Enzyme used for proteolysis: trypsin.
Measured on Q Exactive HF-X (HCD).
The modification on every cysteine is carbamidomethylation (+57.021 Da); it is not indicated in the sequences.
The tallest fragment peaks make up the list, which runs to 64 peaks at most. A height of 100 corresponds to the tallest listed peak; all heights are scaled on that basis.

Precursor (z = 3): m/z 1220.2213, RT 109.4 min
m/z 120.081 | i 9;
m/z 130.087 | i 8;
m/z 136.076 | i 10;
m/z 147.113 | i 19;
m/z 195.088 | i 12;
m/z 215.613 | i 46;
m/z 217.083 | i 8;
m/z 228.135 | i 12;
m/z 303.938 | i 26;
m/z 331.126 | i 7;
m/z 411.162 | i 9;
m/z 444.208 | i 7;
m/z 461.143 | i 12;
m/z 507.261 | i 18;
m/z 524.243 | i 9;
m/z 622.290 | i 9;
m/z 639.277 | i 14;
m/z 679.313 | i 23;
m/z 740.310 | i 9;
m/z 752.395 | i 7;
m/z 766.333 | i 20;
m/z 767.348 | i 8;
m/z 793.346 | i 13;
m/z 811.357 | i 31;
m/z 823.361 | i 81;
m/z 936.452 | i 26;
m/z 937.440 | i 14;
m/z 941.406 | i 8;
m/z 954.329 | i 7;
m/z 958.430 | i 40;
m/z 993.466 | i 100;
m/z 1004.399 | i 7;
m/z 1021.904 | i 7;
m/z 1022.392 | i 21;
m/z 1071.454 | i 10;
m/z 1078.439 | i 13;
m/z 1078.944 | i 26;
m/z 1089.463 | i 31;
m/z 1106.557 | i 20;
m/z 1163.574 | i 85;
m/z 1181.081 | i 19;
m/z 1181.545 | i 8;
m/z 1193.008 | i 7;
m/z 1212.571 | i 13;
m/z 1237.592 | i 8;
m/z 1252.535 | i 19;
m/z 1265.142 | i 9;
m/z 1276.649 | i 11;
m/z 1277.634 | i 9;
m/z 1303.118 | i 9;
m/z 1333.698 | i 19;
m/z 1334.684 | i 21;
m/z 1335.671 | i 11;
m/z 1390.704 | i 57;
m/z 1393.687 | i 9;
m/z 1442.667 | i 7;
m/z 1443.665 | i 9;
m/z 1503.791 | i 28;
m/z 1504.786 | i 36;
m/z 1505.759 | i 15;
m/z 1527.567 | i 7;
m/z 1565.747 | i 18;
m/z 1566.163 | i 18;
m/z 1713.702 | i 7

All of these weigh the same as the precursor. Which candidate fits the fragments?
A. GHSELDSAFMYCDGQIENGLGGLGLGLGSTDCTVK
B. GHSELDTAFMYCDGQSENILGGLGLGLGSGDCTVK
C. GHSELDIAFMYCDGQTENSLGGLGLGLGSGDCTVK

Answer: B
The matched b and y ions number 7 for A, 27 for B and 20 for C.

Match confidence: confident, 99%
Assignments: 120.081 [imm. F]; 130.087 [y1-17]; 136.076 [imm. Y]; 147.113 [y1]; 195.088 [b2]; 217.083 [internal SE]; 228.135 [internal NI]; 331.126 [internal SEN]; 411.162 [b4]; 444.208 [internal SENI]; 461.143 [internal CDGQ]; 507.261 [y4]; 524.243 [b5]; 622.290 [y5]; 639.277 [b6]; 679.313 [y6]; 740.310 [b7]; 752.395 [y16^2+]; 766.333 [y7]; 793.346 [b8-18]; 811.357 [b8]; 823.361 [y8]; 936.452 [y9]; 958.430 [b9]; 993.466 [y10]; 1021.904 [b18^2+]; 1071.454 [b10-18]; 1078.439 [b19^2+]; 1078.944 [b19^2+ iso1]; 1089.463 [b10]; 1106.557 [y11]; 1163.574 [y12]; 1252.535 [b11]; 1276.649 [y13]; 1333.698 [y14]; 1390.704 [y15]; 1503.791 [y16]; 1504.786 [y16 iso1]; 1527.567 [b13]